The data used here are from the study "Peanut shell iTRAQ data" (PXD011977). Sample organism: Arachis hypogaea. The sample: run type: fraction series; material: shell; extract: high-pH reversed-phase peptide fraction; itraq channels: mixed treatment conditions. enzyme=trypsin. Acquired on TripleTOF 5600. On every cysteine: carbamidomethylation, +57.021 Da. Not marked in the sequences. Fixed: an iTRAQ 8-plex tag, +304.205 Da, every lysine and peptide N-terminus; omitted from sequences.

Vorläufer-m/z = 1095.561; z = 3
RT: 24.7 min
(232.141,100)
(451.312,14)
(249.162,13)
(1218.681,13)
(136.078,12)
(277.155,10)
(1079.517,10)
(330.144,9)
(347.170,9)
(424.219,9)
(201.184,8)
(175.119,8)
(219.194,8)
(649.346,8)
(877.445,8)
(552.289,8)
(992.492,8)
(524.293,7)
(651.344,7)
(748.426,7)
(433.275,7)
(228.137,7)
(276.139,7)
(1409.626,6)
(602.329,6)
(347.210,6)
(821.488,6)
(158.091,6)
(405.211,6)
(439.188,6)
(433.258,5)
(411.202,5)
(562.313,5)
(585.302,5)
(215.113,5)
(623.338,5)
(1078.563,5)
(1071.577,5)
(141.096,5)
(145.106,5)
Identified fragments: 451.312 y1, 821.488 y4, 1218.681 y7, 433.275 b1, 562.313 b2, 649.346 b3, 748.426 b4, 877.445 b5, 992.492 b6, 1079.517 b7, 1409.626 b10, 136.078 Y immonium
Match: QESVEDSNDTQNSQTVFSYEQLK (99%)
Mods: only the fixed ones
Formula: C125[13C]14H218N36[15N]2O53
Monoisotopic mass: 3283.5942 Da
Share of listed intensity explained: 27%